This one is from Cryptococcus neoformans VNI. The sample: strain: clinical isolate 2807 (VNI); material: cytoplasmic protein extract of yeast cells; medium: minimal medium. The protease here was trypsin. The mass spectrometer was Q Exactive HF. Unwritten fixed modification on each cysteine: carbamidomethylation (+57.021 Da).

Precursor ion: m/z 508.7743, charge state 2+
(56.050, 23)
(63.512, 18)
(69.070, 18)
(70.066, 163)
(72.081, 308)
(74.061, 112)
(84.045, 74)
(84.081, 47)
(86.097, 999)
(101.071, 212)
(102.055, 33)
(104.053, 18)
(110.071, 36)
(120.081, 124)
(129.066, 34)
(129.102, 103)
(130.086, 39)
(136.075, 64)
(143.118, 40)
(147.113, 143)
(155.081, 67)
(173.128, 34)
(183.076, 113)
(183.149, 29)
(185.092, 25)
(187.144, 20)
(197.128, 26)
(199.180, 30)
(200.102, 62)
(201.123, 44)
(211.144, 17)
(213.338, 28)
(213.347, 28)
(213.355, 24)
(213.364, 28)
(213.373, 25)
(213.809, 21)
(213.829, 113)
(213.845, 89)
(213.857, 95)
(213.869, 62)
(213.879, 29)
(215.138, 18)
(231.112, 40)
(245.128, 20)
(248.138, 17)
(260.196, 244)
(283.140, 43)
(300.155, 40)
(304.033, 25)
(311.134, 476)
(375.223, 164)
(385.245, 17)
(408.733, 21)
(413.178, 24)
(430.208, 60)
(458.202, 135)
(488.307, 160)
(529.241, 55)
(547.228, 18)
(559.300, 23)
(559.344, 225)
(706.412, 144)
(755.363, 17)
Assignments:
86.10	imm L/I
311.13	b_3
260.20	y_2
559.34	y_5
101.07	imm Q
375.22	y_3
488.31	y_4
706.41	y_6
147.11	y_1
458.20	b_4
120.08	imm F
183.08	b_2
129.10	y_1-H2O
84.05	a_1
155.08	a_2
200.10	internal AQ
430.21	a_4
529.24	b_5
84.08	imm K-NH3
283.14	a_3
300.16	internal ALD
130.09	y_1-NH3
408.73	y_7-H2O^2
Best hit: [-17.0265]-QAQFALDIK
Assignment confidence: almost certain
Modifications: cyclisation to pyroglutamate on the N-terminus
Formula: C47H73N11O14
Calculated monoisotopic mass: 1015.5338 Da
Precursor error: +0.2 ppm
Share of listed intensity explained: 67%
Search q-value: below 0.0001
Protein match: Aminopeptidase 2 (CNAG_04009, J9VLP9)
Residues: 378-386
Protein's organism: Cryptococcus neoformans
Measured neutral mass: 1015.534 Da
Order not shown by the fragments: Q1-A2